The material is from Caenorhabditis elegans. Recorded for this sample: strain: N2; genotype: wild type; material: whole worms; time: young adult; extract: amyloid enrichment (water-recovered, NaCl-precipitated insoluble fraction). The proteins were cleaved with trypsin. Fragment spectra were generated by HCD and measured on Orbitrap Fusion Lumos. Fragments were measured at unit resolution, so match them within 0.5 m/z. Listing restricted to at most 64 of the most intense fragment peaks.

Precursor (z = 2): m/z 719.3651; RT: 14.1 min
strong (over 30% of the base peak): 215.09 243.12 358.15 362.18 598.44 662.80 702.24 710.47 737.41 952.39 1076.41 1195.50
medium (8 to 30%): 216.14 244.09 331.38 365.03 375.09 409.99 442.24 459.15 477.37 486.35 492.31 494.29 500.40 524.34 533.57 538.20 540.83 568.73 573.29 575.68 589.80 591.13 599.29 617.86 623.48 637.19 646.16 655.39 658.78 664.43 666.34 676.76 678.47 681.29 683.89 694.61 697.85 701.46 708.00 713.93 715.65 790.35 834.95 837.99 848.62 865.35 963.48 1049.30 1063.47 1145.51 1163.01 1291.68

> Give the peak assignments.
y3 +SKK = 362.18, y4 +D = 477.37, y6 +PY = 737.41, y7 +K = 865.35, y8 +S = 952.39, y9²⁺ +Q = 540.83, y10 +D = 1195.50, y10²⁺ = 598.44, y11²⁺ +E = 662.80, b2 +LE = 243.12, b3 +D = 358.15, b4 +Q = 486.35, b5 +S = 573.29, b6 +K = 701.46, b9 +PYD = 1076.41, b11 +SK = 1291.68, y4-H2O = 459.15, y9-NH3 = 1063.47, b10-H2O = 1145.51, a2 = 215.09, precursor-H2O²⁺ = 710.47

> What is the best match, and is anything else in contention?
LEDQSKPYDSKK, probability 99%

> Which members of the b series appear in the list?
b2, b3, b4, b5, b6, b9 and b11.

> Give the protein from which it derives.
Myosin-4 (unc-54, P02566), residues 20 to 31.

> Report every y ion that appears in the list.
y3, y4, y6, y7, y8, y9, y10 and y11.